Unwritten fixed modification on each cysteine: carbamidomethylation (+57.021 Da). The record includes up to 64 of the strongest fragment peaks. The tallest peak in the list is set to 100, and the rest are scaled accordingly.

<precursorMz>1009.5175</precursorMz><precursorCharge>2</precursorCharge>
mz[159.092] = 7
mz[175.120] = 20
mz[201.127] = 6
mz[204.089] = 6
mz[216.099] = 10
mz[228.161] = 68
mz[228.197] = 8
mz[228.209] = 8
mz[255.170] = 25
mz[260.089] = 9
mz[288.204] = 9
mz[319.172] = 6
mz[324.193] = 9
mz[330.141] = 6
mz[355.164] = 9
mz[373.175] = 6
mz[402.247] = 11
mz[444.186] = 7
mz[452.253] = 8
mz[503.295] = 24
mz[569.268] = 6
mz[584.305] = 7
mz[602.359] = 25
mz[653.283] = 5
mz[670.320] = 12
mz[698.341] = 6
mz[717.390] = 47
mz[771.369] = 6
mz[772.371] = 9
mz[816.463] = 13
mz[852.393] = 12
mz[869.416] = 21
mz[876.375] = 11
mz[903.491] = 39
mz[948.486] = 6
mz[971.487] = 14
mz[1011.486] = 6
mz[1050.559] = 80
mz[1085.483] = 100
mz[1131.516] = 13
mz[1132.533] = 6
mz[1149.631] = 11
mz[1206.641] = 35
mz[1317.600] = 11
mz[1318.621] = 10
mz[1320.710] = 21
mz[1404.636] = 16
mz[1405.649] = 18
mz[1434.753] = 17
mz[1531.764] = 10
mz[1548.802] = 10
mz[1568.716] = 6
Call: (+27.99)-ILSQNNNGVFSVDVTNLR 85% / none of these 15%
Modifications: formylation on the N-terminus; Calculated mass: 2017.0229 Da; Error: -1.2 ppm; Explained intensity: 55%; Bond coverage: 15 of 17; From protein: Polymeric immunoglobulin receptor (PIGR, A0A9L0T780); Position in protein: 398-415; Organism: Equus caballus; Observed mass: 2017.020 Da
Marked peaks:
mz[159.092] = 7 ?
mz[175.120] = 20 y1
mz[201.127] = 6 ?
mz[204.089] = 6 ?
mz[216.099] = 10 int. SQ
mz[228.161] = 68 ?
mz[228.197] = 8 ?
mz[228.209] = 8 ?
mz[255.170] = 25 b2
mz[260.089] = 9 ?
mz[288.204] = 9 y2
mz[319.172] = 6 ?
mz[324.193] = 9 b3-H2O
mz[330.141] = 6 int. SQN
mz[355.164] = 9 ?
mz[373.175] = 6 ?
mz[402.247] = 11 y3
mz[444.186] = 7 int. SQNN
mz[452.253] = 8 b4-H2O
mz[503.295] = 24 y4
mz[569.268] = 6 ?
mz[584.305] = 7 b5
mz[602.359] = 25 y5
mz[653.283] = 5 ?
mz[670.320] = 12 ?
mz[698.341] = 6 b6
mz[717.390] = 47 y6
mz[771.369] = 6 ?
mz[772.371] = 9 ?
mz[816.463] = 13 y7
mz[852.393] = 12 b8-NH3
mz[869.416] = 21 b8
mz[876.375] = 11 ?
mz[903.491] = 39 y8
mz[948.486] = 6 ?
mz[971.487] = 14 ?
mz[1011.486] = 6 ?
mz[1050.559] = 80 y9
mz[1085.483] = 100 ?
mz[1131.516] = 13 ?
mz[1132.533] = 6 ?
mz[1149.631] = 11 y10
mz[1206.641] = 35 y11
mz[1317.600] = 11 ?
mz[1318.621] = 10 ?
mz[1320.710] = 21 y12
mz[1404.636] = 16 ?
mz[1405.649] = 18 ?
mz[1434.753] = 17 y13
mz[1531.764] = 10 y14-NH3
mz[1548.802] = 10 y14
mz[1568.716] = 6 ?

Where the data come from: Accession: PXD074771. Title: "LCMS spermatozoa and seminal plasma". The sample analysed here came from Equus caballus. Paired proteomic comparison of seminal plasma and spermatozoa fractions obtained from the same ejaculates of adult stallions. The aim is to compare abundance-based functional specialization between the two semen compartments. Ejaculates separated into seminal plasma and sperm pellet; proteins digested and analysed by Vanquish nanoLC with Orbitrap Exploris 240 in DDA mode; Sequest HT search against horse UniProt proteome, 1% FDR. Experimental condition: material: seminal plasma. Peptides were generated by digestion with trypsin. The data were collected using HCD fragmentation.